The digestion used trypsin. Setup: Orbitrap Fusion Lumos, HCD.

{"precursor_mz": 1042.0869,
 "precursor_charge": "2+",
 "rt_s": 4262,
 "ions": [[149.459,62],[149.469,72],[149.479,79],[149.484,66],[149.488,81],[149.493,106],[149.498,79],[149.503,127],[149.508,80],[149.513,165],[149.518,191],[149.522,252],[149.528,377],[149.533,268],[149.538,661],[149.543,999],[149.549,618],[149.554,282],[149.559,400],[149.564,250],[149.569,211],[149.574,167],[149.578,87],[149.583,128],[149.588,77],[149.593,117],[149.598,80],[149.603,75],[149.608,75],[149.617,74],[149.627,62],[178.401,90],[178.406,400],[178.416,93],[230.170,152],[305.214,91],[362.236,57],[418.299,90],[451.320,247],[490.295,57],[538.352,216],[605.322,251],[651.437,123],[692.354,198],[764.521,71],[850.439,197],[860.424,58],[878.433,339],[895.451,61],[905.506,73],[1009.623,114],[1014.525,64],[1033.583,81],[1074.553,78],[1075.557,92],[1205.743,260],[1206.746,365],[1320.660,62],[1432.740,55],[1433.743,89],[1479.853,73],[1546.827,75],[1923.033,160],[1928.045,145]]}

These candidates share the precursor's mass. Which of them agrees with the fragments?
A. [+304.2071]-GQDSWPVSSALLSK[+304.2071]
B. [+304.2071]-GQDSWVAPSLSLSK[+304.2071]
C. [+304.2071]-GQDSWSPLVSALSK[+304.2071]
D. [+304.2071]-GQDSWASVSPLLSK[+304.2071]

Choice A, [+304.2071]-GQDSWPVSSALLSK[+304.2071]. Matches (b and y ions) = 13 for A, 10 for B, 10 for C and 11 for D.

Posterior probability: 99%
Fragment matches: [(451.32, "y1"), (538.35, "y2"), (651.44, "y3"), (764.52, "y4"), (1009.62, "y7"), (1205.74, "y9"), (362.24, "b1"), (490.30, "b2"), (605.32, "b3"), (692.35, "b4"), (878.43, "b5"), (1074.55, "b7"), (1432.74, "b11"), (860.42, "b5-H2O"), (850.44, "a5"), (1033.58, "parent-NH3++"), (305.21, "intact tag"), (1075.56, "b7 isotope"), (1206.75, "y9 isotope"), (1433.74, "b11 isotope")]